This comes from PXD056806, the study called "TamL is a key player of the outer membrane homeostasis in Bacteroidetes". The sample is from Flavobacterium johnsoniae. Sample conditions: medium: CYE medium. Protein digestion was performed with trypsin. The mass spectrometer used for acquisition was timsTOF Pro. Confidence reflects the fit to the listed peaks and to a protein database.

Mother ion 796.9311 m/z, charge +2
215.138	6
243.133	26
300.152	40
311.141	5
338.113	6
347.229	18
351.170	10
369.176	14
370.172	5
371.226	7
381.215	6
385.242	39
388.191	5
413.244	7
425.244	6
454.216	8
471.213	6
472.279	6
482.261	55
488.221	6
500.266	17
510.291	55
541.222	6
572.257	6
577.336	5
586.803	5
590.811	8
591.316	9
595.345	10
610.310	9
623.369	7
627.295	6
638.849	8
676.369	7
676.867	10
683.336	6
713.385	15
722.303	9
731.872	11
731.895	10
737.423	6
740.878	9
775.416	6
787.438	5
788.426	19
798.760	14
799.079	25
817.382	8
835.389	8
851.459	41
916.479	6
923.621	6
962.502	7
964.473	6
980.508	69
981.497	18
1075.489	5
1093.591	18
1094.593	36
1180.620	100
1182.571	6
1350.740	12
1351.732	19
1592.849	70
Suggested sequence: IEGLSIENNIYSIK - firm, 99%
Modifications: none
Elemental formula: C71H117N17O24
Monoisotopic mass: 1591.8457 Da
Cleavages seen: 10 of 13
Species: Flavobacterium johnsoniae
Neutral mass: 1591.848 Da
Order not fixed by the main ion series: I1-E2, S12-K14
Explained peaks: 1180.620 -> y10 | 1592.849 -> p | 980.508 -> y8 | 482.261 -> b5-H2O | 510.291 -> y4 | 851.459 -> y7 | 300.152 -> b3 | 385.242 -> a4 | 243.133 -> b2 | 1351.732 -> y12 M+1 | 788.426 -> p-NH3(2+) | 347.229 -> y3 | 1093.591 -> y9 | 500.266 -> b5 | 1350.740 -> y12 | 731.872 -> y13-NH3(2+) | 595.345 -> b6-H2O | 591.316 -> y10(2+) M+1 | 590.811 -> y10(2+) | 638.849 -> y11-NH3(2+) | 623.369 -> y5 | 371.226 -> int. GLSI | 413.244 -> b4 | 962.502 -> y8-H2O | 215.138 -> a2 | 737.423 -> y6 | 472.279 -> a5